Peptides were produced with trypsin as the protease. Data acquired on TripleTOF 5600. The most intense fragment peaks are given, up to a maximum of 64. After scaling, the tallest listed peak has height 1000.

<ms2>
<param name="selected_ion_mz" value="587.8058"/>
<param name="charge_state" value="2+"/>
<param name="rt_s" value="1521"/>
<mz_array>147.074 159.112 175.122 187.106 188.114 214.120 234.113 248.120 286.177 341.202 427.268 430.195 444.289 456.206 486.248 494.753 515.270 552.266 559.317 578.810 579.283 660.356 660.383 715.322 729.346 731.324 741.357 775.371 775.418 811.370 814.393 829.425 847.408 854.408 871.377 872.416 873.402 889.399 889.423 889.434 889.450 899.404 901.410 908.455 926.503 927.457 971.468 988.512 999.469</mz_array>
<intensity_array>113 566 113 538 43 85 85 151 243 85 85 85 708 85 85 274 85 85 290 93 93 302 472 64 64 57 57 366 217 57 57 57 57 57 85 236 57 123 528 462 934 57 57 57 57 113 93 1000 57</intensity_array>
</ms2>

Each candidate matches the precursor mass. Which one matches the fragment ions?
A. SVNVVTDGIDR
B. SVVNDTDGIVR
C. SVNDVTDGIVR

B
The b and y ion matches total 4 for A, 11 for B and 9 for C.

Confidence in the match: 99%
Marked peaks: y1 at 175.122 | y4 at 444.289 | y5 at 559.317 | y6 at 660.356 | y8 at 889.434 | y9 at 988.512 | y9^2 at 494.753 | b2 at 187.106 | b3 at 286.177 | b7 at 731.324 | b9 at 901.410 | y4-17 at 427.268 | y8-17 at 872.416 | y9-17 at 971.468 | y9-17^2 at 486.248 | a2 at 159.112 | parent-18^2 at 578.810 | parent-17^2 at 579.283